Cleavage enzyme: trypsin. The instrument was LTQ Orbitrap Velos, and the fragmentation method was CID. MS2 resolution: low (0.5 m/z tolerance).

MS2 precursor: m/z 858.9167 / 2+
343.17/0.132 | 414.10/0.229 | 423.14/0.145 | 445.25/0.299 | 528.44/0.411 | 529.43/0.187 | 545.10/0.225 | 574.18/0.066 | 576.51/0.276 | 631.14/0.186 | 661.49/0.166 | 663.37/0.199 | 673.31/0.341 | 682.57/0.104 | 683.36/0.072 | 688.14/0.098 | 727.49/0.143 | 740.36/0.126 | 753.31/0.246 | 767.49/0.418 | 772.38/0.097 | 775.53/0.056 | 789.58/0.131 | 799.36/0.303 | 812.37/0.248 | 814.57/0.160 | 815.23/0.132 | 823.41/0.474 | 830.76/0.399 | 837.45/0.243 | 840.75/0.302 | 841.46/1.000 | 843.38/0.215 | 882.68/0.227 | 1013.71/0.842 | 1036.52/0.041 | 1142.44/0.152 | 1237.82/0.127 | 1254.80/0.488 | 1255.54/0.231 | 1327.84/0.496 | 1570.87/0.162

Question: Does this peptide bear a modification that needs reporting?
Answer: Yes. What should be reported: oxidation on M1.

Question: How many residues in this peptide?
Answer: A total of 15 residues.

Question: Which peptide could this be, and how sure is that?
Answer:
- M[Oxidation]DTVLQMLSEYAATK, 0.98

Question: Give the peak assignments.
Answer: 445.25 is b4-H2O; 576.51 is b5; 682.57 is y6; 882.68 is y8; 1013.71 is y9; 1237.82 is y11-NH3; 1254.80 is y11; 1327.84 is b11; 1570.87 is b14

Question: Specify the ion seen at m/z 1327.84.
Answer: m/z 1327.84 is labelled b11, which refers to the first 11 residues (MDTVLQMLSEY), charge 1+.

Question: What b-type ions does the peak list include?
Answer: b5, b11 and b14.

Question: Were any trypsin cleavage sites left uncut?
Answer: It has none.